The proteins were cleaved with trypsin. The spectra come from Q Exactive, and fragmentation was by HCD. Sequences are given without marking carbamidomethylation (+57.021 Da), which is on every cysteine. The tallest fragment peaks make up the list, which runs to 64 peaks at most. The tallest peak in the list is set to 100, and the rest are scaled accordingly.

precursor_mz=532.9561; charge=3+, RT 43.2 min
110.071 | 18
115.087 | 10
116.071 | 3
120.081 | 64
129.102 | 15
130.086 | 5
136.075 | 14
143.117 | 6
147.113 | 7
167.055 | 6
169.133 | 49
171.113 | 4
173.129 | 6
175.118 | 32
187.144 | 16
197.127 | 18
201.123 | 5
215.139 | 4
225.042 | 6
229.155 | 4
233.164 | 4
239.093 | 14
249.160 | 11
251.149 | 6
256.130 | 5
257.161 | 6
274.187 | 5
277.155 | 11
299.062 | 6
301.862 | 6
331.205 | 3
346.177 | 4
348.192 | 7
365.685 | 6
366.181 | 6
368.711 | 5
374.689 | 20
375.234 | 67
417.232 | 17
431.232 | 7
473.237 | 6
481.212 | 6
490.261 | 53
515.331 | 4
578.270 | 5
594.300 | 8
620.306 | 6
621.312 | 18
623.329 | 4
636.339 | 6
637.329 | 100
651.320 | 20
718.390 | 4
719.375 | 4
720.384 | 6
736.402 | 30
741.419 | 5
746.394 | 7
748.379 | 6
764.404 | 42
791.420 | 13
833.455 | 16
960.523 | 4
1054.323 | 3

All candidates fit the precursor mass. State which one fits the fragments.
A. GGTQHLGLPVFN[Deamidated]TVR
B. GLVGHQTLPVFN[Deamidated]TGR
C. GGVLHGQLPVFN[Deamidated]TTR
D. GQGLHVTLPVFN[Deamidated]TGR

GGTQHLGLPVFN[Deamidated]TVR (A).

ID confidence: 0.99
Ion assignments:
  175.118 y1
  274.187 y2
  375.234 y3
  490.261 y4
  637.329 y5
  736.402 y6
  833.455 y7
  417.232 y7²⁺
  481.212 b5
  594.300 b6
  651.320 b7
  764.404 b8
  431.232 b9²⁺
  960.523 b10
  257.161 y2-NH3
  473.237 y4-NH3
  620.306 y5-NH3
  718.390 y6-H2O
  719.375 y6-NH3
  746.394 b8-H2O
  623.329 a7
  143.117 internal LG-CO
  169.133 internal PV-CO
  171.113 internal LG
  173.129 internal TV-CO
  197.127 internal PV
  201.123 internal TV
  251.149 internal HL
  110.071 imm. H
  120.081 imm. F